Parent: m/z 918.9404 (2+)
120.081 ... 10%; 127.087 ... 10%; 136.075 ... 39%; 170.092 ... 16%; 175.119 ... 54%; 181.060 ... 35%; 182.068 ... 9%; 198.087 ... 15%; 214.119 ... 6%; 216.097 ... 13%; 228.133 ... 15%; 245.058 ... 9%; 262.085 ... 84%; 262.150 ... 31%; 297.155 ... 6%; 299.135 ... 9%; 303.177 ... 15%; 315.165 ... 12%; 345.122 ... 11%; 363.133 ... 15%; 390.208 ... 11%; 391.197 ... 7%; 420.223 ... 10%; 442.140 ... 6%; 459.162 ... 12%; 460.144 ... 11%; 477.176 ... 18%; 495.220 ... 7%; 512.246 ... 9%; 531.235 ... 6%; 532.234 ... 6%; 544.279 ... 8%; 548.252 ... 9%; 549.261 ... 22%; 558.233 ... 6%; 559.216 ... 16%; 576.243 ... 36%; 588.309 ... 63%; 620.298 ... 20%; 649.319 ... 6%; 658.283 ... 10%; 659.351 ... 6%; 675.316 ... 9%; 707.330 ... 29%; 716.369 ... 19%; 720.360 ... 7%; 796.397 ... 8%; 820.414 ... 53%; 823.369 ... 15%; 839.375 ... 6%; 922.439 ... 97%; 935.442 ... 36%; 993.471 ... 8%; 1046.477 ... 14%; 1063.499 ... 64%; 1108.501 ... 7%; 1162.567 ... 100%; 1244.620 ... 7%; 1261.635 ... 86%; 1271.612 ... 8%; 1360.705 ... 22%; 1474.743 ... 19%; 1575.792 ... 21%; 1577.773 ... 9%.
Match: NM[Oxidation]TNVVVQDLSAGTESR - 0.99
PTMs: oxidation on M2; Elemental formula: C73H125N23O30S; Precursor error: -1.1 ppm; Share of listed intensity explained: 67%; Bond coverage: 14 of 16; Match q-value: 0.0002; Protein match: Intraflagellar transport protein 122 homolog (PTSG_11988, F2U4R0); Protein positions: 314-330; Organism: Salpingoeca rosetta; Observed mass: 1835.866 Da; Order not fixed by the main ion series: N1-M2, G13-T14
Assignments:
y1	175.119
y2	262.150
y3	391.197
y5	549.261
y6	620.298
y7	707.330
y8	820.414
y9	935.442
y10	1063.499
y11	1162.567
y12	1261.635
y13	1360.705
y14	1474.743
y15	1575.792
b2	262.085
b3	363.133
b4	477.176
b5	576.243
b6	675.316
y5-NH3	532.234
y10-NH3	1046.477
b2-CH4SO	198.087
b2-NH3	245.058
b3-CH4SO	299.135
b3-H2O	345.122
b4-H2O	459.162
b4-NH3	460.144
b5-CH4SO	512.246
b5-H2O	558.233
b5-NH3	559.216
b6-NH3	658.283
a5	548.252
internal NV	214.119
internal TN	216.097
internal VQ	228.133
internal TNV-H2O	297.155
internal TNV	315.165

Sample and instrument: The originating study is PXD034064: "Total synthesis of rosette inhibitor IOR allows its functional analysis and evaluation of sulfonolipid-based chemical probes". The study examines the function and protein binding partners of the bacterial sulfonolipid IOR-1A, an inhibitor of rosette formation in the choanoflagellate Salpingoeca rosetta. Synthetic photoaffinity IOR probes were applied to live cells or lysates of S. rosetta and of the bacteria Algoriphagus machipongonensis and Echinicola pacifica. After UV crosslinking, probe-bound proteins were enriched and identified by chemical proteomics. The peptides result from digestion with trypsin.